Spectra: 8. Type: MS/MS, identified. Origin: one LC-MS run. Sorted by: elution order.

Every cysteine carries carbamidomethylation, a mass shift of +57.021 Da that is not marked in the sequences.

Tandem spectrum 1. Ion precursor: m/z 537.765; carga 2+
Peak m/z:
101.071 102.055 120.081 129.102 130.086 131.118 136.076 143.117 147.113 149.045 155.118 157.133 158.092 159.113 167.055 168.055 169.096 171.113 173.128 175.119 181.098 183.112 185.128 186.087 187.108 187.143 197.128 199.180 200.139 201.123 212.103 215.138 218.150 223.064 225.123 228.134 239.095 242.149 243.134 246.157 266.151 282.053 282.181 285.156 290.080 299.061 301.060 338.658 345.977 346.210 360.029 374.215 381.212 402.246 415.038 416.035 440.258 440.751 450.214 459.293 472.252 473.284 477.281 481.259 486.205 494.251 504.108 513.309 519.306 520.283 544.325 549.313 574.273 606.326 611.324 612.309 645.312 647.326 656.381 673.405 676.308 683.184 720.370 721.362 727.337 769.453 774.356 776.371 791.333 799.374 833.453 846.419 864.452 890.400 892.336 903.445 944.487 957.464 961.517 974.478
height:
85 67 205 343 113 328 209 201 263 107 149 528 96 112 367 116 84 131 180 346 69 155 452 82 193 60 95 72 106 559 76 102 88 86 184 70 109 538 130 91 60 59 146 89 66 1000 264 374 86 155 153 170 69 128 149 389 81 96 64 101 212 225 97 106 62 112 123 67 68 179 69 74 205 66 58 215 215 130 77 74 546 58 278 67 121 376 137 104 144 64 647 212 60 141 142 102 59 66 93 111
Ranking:
* ALVDPEGAM[Oxidation]R, 99%
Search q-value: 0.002
Fragment ions: 175.12 is y1+; 450.21 is y4+; 676.31 is y6+; 338.66 is y6++; 791.33 is y7+; 890.40 is y8+; 185.13 is b2+; 158.09 is y1-NH3+; 612.31 is y6-CH4SO+; 727.34 is y7-CH4SO+; 381.21 is b4-H2O+; 157.13 is a2+; 102.06 is imm(E)

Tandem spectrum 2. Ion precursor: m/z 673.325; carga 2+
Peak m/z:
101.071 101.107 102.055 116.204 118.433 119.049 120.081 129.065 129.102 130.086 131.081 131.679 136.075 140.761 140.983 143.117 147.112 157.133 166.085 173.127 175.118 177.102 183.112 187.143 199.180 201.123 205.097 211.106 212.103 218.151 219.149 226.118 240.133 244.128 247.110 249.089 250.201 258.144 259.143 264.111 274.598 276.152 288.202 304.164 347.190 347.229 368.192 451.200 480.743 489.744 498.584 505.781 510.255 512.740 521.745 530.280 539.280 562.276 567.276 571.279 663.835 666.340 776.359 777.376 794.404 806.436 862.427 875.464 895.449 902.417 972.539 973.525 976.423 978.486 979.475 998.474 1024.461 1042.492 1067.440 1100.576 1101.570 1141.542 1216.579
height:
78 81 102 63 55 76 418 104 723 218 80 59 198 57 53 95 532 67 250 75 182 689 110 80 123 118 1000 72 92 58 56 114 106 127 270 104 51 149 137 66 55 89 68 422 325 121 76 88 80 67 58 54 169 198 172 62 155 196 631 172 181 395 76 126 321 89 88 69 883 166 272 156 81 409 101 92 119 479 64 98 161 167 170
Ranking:
* GFVM[Oxidation]TQVGYAEK, 99%
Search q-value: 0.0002 | Source protein: PX domain-containing protein (AXG93_115s1410, A0A176W754) | Residues: 540-551 | Taxon: Marchantia polymorpha
Fragment ions: 147.11 is y1+; 276.15 is y2+; 347.19 is y3+; 510.26 is y4+; 567.28 is y5+; 666.34 is y6+; 794.40 is y7+; 895.45 is y8+; 1042.49 is y9+; 521.75 is y9++; 1141.54 is y10+; 571.28 is y10++; 205.10 is b2+; 304.16 is b3+; 451.20 is b4+; 129.10 is y1-H2O+; 130.09 is y1-NH3+; 258.14 is y2-H2O+; 777.38 is y7-NH3+; 978.49 is y9-CH4SO+; 489.74 is y9-CH4SO++; 512.74 is y9-H2O++; 539.28 is y10-CH4SO++; 562.28 is y10-H2O++; 177.10 is a2+; 247.11 is int. VM[Oxidation]; 249.09 is int. M[Oxidation]T; 101.07 is imm(Q); 101.11 is imm(K); 102.06 is imm(E); 120.08 is imm(F); 136.08 is imm(Y)

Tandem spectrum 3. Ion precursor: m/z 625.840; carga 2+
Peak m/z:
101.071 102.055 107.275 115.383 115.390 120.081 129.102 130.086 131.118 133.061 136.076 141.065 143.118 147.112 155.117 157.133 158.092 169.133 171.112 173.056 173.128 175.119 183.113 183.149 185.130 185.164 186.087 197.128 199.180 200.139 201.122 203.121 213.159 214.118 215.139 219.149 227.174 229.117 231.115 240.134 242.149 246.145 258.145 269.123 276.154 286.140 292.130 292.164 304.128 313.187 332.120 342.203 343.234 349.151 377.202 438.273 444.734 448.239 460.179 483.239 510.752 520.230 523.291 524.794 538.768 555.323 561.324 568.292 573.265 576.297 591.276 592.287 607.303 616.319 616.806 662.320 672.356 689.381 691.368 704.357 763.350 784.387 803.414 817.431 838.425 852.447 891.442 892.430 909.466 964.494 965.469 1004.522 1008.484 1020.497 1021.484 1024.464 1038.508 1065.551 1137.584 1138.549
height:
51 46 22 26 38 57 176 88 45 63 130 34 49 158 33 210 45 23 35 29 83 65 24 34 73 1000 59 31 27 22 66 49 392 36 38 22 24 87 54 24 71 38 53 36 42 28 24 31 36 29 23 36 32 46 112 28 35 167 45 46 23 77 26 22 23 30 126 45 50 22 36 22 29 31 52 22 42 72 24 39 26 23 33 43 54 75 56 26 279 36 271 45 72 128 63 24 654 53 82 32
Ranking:
* LVEGYQLATEK, 90%
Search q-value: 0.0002
Fragment ions: 147.11 is y1+; 276.15 is y2+; 377.20 is y3+; 448.24 is y4+; 561.32 is y5+; 689.38 is y6+; 852.45 is y7+; 909.47 is y8+; 1038.51 is y9+; 1137.58 is y10+; 213.16 is b2+; 342.20 is b3+; 129.10 is y1-H2O+; 130.09 is y1-NH3+; 258.15 is y2-H2O+; 672.36 is y6-NH3+; 892.43 is y8-NH3+; 1020.50 is y9-H2O+; 1021.48 is y9-NH3+; 510.75 is y9-H2O++; 185.16 is a2+; 157.13 is int. LA-CO; 185.13 is int. LA; 201.12 is int. VE-CO; 229.12 is int. VE; 242.15 is int. QL; 286.14 is int. VEG; 292.13 is int. YQ; 313.19 is int. QLA; 349.15 is int. GYQ; 101.07 is imm(Q); 102.06 is imm(E); 136.08 is imm(Y)

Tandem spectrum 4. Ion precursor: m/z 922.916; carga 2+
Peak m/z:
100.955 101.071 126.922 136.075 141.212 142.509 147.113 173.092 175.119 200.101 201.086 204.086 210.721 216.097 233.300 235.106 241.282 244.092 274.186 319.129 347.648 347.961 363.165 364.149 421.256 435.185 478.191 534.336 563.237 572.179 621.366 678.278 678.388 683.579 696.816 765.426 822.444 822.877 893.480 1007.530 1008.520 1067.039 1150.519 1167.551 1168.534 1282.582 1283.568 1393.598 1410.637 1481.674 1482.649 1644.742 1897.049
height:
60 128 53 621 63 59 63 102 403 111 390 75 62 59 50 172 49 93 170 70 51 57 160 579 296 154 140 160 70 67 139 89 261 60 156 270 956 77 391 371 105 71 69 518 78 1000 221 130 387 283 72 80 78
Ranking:
* AEYAQDCNAGSGSLFVR, 99%
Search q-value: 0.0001 | Source protein: Uncharacterized protein (MARPO_0040s0008, A0A2R6X2K1) | Residues: 792-808 | Taxon: Marchantia polymorpha
Fragment ions: 175.12 is y1+; 274.19 is y2+; 421.26 is y3+; 534.34 is y4+; 621.37 is y5+; 678.39 is y6+; 765.43 is y7+; 822.44 is y8+; 893.48 is y9+; 1007.53 is y10+; 1167.55 is y11+; 1282.58 is y12+; 1410.64 is y13+; 1481.67 is y14+; 1644.74 is y15+; 822.88 is y15++; 201.09 is b2+; 364.15 is b3+; 435.19 is b4+; 563.24 is b5+; 678.28 is b6+; 1150.52 is y11-NH3+; 1393.60 is y13-NH3+; 696.82 is y13-H2O++; 173.09 is a2+; 200.10 is int. AQ; 216.10 is int. AGS; 235.11 is int. YA; 244.09 is int. QD; 363.17 is int. YAQ; 478.19 is int. YAQD; 101.07 is imm(Q); 136.08 is imm(Y)

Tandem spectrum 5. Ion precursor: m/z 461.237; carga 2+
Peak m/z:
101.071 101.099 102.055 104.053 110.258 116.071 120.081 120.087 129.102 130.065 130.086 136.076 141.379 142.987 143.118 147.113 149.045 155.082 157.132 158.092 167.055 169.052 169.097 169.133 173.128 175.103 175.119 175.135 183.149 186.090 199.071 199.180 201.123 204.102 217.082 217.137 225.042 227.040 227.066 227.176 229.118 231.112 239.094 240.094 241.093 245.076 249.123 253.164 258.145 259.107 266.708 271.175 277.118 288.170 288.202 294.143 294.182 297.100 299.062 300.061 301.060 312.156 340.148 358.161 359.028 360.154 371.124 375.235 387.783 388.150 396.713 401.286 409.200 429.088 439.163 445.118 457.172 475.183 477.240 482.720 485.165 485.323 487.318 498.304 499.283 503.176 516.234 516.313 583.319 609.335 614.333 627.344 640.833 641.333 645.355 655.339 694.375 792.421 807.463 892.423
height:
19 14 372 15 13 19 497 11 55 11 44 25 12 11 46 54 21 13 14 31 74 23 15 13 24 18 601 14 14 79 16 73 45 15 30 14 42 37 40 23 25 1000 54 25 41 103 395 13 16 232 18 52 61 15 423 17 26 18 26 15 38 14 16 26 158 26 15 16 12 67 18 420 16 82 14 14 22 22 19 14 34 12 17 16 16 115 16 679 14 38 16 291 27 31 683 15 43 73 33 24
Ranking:
* EFEDLIR, 99%
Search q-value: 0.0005 | Source protein: Crooked neck protein (Mp_6g08750, A0AAF6BQ02) | Residues: 78-84 | Taxon: Marchantia polymorpha
Fragment ions: 175.12 is y1+; 288.20 is y2+; 401.29 is y3+; 516.31 is y4+; 645.36 is y5+; 792.42 is y6+; 396.71 is y6++; 277.12 is b2+; 158.09 is y1-NH3+; 271.18 is y2-NH3+; 498.30 is y4-H2O+; 499.28 is y4-NH3+; 627.34 is y5-H2O+; 259.11 is b2-H2O+; 388.15 is b3-H2O+; 503.18 is b4-H2O+; 102.06 is a1+; 249.12 is a2+; 199.18 is int. LI-CO; 201.12 is int. DL-CO; 217.08 is int. ED-CO; 227.07 is int. ED-H2O; 227.18 is int. LI; 229.12 is int. DL; 245.08 is int. ED; 340.15 is int. EDL-H2O; 358.16 is int. EDL; 120.08 is imm(F)

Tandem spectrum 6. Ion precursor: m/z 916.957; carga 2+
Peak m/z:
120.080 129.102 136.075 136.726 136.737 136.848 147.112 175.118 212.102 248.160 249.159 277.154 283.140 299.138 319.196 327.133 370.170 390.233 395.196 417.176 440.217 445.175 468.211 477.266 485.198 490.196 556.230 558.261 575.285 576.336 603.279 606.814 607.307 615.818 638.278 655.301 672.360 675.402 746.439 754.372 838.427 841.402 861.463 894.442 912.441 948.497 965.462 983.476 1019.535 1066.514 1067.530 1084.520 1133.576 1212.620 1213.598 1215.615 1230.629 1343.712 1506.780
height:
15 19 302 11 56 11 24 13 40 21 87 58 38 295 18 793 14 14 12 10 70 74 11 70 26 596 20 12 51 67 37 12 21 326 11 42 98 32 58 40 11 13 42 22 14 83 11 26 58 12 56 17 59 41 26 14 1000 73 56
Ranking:
* YYYLPNASDAVVSAATK, 99%
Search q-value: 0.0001 | Source protein: Mg-protoporphyrin IX chelatase (AXG93_93s1460, A0A176WSA2) | Residues: 748-764 | Taxon: Marchantia polymorpha
Fragment ions: 147.11 is y1+; 248.16 is y2+; 319.20 is y3+; 390.23 is y4+; 477.27 is y5+; 576.34 is y6+; 675.40 is y7+; 746.44 is y8+; 861.46 is y9+; 948.50 is y10+; 1019.54 is y11+; 1133.58 is y12+; 1230.63 is y13+; 615.82 is y13++; 1343.71 is y14+; 672.36 is y14++; 1506.78 is y15+; 327.13 is b2+; 490.20 is b3+; 603.28 is b4+; 129.10 is y1-H2O+; 1212.62 is y13-H2O+; 1213.60 is y13-NH3+; 606.81 is y13-H2O++; 607.31 is y13-NH3++; 299.14 is a2+; 575.29 is a4+; 212.10 is int. PN; 249.16 is int. YL-CO; 277.15 is int. YL; 283.14 is int. PNA; 370.17 is int. PNAS; 440.22 is int. YYL; 485.20 is int. PNASD; 136.08 is imm(Y)

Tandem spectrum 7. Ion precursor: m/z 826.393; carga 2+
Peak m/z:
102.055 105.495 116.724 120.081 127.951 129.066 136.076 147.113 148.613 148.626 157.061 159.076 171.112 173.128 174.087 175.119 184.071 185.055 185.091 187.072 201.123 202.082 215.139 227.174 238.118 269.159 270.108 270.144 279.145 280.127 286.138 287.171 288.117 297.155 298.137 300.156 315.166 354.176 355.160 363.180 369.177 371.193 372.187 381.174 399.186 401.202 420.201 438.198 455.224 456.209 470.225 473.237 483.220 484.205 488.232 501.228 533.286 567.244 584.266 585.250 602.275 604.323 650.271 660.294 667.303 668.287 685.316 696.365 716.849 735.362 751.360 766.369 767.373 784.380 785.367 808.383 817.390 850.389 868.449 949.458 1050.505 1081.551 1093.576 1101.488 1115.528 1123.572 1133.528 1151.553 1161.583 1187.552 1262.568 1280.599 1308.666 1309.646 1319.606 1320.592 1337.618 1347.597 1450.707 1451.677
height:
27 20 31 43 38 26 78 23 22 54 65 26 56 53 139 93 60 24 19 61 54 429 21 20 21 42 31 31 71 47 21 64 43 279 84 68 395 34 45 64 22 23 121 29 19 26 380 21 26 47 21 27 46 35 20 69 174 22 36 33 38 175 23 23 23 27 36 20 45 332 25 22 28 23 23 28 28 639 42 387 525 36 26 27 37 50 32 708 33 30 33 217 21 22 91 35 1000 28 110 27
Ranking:
* NSLGETTVDMAIGGMR, 99%
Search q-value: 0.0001 | Source protein: Citrate synthase (AXG93_4776s1100, A0A176VS79) | Residues: 56-71 | Taxon: Marchantia polymorpha
Fragment ions: 175.12 is y1+; 363.18 is y3+; 420.20 is y4+; 533.29 is y5+; 604.32 is y6+; 735.36 is y7+; 850.39 is y8+; 949.46 is y9+; 1050.51 is y10+; 1151.55 is y11+; 1280.60 is y12+; 1337.62 is y13+; 1450.71 is y14+; 202.08 is b2+; 315.17 is b3+; 372.19 is b4+; 501.23 is b5+; 602.28 is b6+; 1319.61 is y13-H2O+; 1320.59 is y13-NH3+; 716.85 is y14-H2O++; 184.07 is b2-H2O+; 185.06 is b2-NH3+; 297.16 is b3-H2O+; 298.14 is b3-NH3+; 354.18 is b4-H2O+; 355.16 is b4-NH3+; 483.22 is b5-H2O+; 484.21 is b5-NH3+; 584.27 is b6-H2O+; 585.25 is b6-NH3+; 685.32 is b7-H2O+; 784.38 is b8-H2O+; 785.37 is b8-NH3+; 1101.49 is b11-H2O+; 174.09 is a2+; 287.17 is a3+; 473.24 is a5+; 817.39 is prec-H2O++; 159.08 is int. GE-CO; 171.11 is int. LG; 173.13 is int. SL-CO; 187.07 is int. GE; 201.12 is int. SL; 270.11 is int. GET-H2O; 288.12 is int. GET; 300.16 is int. LGE; 401.20 is int. LGET; 102.06 is imm(E)

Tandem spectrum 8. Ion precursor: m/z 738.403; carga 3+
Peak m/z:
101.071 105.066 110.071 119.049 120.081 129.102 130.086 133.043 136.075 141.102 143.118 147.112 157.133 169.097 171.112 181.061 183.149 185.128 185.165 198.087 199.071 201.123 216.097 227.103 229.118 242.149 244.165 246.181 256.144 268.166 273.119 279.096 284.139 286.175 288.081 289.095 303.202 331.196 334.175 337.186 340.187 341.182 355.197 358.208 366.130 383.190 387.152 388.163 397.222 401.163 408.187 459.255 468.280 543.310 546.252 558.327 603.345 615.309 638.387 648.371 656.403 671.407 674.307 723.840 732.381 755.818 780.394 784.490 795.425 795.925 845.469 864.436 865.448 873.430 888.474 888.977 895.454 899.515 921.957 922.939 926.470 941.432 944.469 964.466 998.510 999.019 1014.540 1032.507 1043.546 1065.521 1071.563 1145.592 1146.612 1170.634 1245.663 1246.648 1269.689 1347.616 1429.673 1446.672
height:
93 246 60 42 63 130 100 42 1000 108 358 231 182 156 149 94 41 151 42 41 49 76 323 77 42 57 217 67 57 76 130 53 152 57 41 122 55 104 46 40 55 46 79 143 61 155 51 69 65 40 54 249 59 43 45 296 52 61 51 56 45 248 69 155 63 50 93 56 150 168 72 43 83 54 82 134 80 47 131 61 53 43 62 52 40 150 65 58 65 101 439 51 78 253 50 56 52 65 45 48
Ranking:
* ALTSLGICQVVGDDLLVTNPK, 99%
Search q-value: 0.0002
Fragment ions: 147.11 is y1+; 244.17 is y2+; 358.21 is y3+; 459.26 is y4+; 558.33 is y5+; 671.41 is y6+; 784.49 is y7+; 899.52 is y8+; 1014.54 is y9+; 1071.56 is y10+; 1170.63 is y11+; 1269.69 is y12+; 185.13 is b2+; 286.18 is b3+; 543.31 is b6+; 656.40 is b7+; 1043.55 is b10+; 129.10 is y1-H2O+; 130.09 is y1-NH3+; 341.18 is y3-NH3+; 268.17 is b3-H2O+; 355.20 is b4-H2O+; 468.28 is b5-H2O+; 638.39 is b7-H2O+; 926.47 is b9-H2O+; 157.13 is a2+; 288.08 is int. GDD; 387.15 is int. VGDD; 388.16 is int. CQV; 401.16 is int. GDDL; 101.07 is imm(Q); 133.04 is imm(C(cam))

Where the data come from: Organism of origin: Marchantia polymorpha. Protease used: trypsin. Which instrument and fragmentation? Q Exactive Plus and HCD.